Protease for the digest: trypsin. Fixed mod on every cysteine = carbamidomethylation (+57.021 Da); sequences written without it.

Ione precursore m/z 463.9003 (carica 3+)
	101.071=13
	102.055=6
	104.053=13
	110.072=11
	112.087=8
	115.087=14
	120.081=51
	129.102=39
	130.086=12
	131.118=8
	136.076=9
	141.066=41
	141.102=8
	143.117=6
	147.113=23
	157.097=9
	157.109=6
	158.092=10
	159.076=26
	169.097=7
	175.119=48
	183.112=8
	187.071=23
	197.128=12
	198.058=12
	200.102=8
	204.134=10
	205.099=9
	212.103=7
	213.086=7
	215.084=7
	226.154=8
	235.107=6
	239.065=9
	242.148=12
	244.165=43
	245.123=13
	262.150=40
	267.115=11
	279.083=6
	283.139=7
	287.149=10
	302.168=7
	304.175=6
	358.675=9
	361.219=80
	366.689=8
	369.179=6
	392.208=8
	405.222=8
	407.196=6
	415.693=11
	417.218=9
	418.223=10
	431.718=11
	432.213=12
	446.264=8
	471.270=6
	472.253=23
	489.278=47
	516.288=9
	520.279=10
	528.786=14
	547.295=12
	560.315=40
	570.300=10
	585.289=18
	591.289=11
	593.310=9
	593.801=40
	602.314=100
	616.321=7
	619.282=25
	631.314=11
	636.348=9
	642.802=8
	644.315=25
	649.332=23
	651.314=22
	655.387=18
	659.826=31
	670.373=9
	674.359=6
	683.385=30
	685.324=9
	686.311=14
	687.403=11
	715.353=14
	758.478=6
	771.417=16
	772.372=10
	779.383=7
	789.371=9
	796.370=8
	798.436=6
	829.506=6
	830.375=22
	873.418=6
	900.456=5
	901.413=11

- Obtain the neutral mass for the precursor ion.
  The value is 1388.679 Da, the product of (m/z − 1.00728) and 3.

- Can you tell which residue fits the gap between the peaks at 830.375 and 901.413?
  Between the peaks lies a gap of 71.038, matching alanine (A), for which the residue mass is 71.037.

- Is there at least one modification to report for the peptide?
  Negative.

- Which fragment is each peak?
  175.12 y1 +R, 262.15 y2 +S, 361.22 y3 +V, 489.28 y4 +Q, 560.32 y5 +A, 674.36 y6 +N, 771.42 y7 +P, 900.46 y8 +E, 528.79 y9²⁺ +R, 602.31 y10²⁺ +F, 659.83 y11²⁺ +D, 187.07 b2 +AD, 619.28 b5 +FRE, 358.68 b6²⁺ +P, 830.38 b7 +N, 415.69 b7²⁺, 901.41 b8 +A, 157.11 y1-H2O, 158.09 y1-NH3, 245.12 y2-NH3, 471.27 y4-H2O, 472.25 y4-NH3, 593.31 y10-H2O²⁺, 593.80 y10-NH3²⁺, 651.31 y11-NH3²⁺, 159.08 a2, 591.29 a5, 873.42 a8, 200.10 int AQ, 212.10 int PN, 283.14 int PNA, 304.18 int FR, 101.07 immonium Q, 102.06 immonium E, 112.09 immonium R-NH3, 120.08 immonium F

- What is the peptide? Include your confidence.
  #1 ADFREPNAQVSR	0.99